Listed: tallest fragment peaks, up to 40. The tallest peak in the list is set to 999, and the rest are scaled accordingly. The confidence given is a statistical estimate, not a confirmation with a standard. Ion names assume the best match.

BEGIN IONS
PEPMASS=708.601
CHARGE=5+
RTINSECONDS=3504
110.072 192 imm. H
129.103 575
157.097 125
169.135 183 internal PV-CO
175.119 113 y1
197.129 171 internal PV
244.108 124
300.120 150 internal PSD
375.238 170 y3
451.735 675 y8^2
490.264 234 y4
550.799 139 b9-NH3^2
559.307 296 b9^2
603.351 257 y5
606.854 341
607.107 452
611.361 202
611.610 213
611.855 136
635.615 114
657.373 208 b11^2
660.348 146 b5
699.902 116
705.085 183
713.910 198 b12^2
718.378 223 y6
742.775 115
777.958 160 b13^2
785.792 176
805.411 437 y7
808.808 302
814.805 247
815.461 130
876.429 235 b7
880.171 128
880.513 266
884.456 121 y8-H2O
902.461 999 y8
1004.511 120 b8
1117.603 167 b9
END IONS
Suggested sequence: RQFVESEKLPVIKPLPLHLESPVPSDIDISR
Reliability: 90%
Modifications: none | Monoisotopic mass: 3537.9559 Da | Explained intensity: 59% | Bonds covered: 14 of 30 | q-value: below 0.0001 | Protein match: C-1-tetrahydrofolate synthase, mitochondrial (MIS1, P09440) | Taxon: Saccharomyces cerevisiae | Precursor neutral mass: 3537.969 Da

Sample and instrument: The origin of the sample is Saccharomyces cerevisiae. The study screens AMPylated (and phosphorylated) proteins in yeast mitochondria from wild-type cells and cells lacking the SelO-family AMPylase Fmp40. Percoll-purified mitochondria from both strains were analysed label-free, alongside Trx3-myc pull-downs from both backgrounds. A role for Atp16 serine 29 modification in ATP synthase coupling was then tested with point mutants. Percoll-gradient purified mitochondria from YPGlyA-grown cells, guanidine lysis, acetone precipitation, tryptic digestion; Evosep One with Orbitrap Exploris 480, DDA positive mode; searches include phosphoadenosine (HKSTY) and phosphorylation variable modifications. Experimental condition: material: mitochondria; genotype: fmp40 deletion; method: Orbitrap Exploris 480, DDA positive mode. The proteins had been digested by trypsin. Fragmentation used: HCD.